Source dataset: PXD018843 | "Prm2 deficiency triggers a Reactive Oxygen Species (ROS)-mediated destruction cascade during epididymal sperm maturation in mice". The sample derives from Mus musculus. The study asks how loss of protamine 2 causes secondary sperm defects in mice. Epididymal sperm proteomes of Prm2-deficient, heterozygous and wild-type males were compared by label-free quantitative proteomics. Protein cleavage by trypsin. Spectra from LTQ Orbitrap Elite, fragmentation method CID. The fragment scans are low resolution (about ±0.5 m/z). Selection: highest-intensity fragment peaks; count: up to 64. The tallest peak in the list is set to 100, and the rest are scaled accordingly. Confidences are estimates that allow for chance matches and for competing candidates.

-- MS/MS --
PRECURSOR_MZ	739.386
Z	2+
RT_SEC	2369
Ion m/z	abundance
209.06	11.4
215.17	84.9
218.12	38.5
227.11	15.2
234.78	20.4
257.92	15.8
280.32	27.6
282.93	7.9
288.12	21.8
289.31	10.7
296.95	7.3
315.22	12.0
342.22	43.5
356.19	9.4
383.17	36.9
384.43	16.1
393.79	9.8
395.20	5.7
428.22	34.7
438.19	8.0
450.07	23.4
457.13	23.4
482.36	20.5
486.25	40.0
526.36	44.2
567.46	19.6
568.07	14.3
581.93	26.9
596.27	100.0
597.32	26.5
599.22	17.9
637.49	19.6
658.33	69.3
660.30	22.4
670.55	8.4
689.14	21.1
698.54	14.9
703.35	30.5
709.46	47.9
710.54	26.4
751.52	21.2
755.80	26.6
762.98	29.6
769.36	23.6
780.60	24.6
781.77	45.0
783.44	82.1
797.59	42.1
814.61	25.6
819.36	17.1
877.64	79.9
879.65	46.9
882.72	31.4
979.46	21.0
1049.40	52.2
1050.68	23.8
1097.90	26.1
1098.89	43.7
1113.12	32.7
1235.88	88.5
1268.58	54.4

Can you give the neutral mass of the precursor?
First m/z − 1.00728, then × 2: 1476.757 Da.

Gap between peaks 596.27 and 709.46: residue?
A difference of 113.19 is observed; it matches leucine or isoleucine (L/I), residue mass 113.08.

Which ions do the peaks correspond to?
y5 596.27; y12 1235.88; a2 215.17; y10 1049.40; y6 709.46; y8 879.65; b5 486.25; b9 882.72; y5 isotope 597.32; y6 isotope 710.54; b11 1097.90; y7 780.60; b8 769.36; b8-H2O 751.52; b6 599.22; b7 698.54

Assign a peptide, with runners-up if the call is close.
IEGEGLVALSQSM(ox)K
Estimated probability: 99%
Next best: n/a